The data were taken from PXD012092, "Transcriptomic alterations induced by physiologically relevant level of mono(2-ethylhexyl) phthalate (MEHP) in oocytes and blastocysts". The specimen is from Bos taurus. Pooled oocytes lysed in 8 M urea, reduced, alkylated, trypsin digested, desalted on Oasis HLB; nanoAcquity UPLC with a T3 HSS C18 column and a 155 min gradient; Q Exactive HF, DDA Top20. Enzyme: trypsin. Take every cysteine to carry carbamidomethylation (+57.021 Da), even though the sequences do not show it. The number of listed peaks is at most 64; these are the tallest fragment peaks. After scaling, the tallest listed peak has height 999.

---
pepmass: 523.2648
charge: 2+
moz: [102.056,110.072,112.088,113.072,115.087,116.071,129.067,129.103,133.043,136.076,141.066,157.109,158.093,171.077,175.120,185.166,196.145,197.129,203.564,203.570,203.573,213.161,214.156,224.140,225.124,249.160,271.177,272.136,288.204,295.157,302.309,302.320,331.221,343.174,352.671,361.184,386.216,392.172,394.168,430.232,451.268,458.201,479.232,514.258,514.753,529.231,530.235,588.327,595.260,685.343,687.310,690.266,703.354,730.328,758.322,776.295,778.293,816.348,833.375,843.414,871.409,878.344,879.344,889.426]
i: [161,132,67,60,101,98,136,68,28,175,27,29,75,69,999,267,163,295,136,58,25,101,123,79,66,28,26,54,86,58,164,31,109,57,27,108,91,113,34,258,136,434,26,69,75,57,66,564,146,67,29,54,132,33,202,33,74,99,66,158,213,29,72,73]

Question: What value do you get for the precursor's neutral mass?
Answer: 1044.515 Da; that is (m/z − 1.00728) times 2.

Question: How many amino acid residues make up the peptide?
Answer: Number of residues: 8.

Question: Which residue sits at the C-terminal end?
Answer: R = arginine.

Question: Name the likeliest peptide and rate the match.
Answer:
- ADRDHYIR, very high, 99%

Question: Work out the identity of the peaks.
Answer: {"y1": 175.120, "y4": 588.327, "b4": 458.201, "y6++": 430.232, "b7": 871.409, "b6": 758.322, "imm(Y)": 136.076, "a7": 843.414, "b5": 595.260, "y3": 451.268, "imm(H)": 110.072, "y5": 703.354, "y2": 288.204, "y1-NH3": 158.093, "precursor-NH3++": 514.753, "precursor-H2O++": 514.258, "imm(R-NH3)": 112.088, "y5-H2O": 685.343, "b3": 343.174, "internal DR": 272.136, "a6": 730.328, "y1-H2O": 157.109, "y7-NH3++": 479.232, "y2-NH3": 271.177}